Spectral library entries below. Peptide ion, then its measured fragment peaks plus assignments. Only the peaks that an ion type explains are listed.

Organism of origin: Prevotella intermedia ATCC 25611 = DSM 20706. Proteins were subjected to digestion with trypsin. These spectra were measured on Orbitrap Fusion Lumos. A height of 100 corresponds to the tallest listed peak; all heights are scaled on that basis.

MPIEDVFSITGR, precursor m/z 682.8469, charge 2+
102.055 7 imm E
104.052 15 imm M
120.080 44 imm F
175.119 39 y1
183.113 7 internal SI-H2O
183.149 52 internal PI-CO
197.128 10 internal IT-H2O
201.105 13 a2
201.123 13 internal SI
211.144 26 internal PI
215.139 9 internal IT
225.123 14 internal IE-H2O
229.100 14 b2
232.140 7 y2
235.107 7 internal FS
243.134 14 internal IE
245.076 11 internal ED
333.189 9 y3
340.186 15 internal PIE
342.185 29 b3
455.215 16 internal PIED
533.305 29 y5
554.281 9 internal PIEDV
586.256 10 b5
617.328 29 y11++
680.373 57 y6
779.442 33 y7
894.468 53 y8
1005.504 9 y9-H2O
1023.511 100 y9
1136.595 58 y10
1233.646 25 y11
Posterior probability: 0.99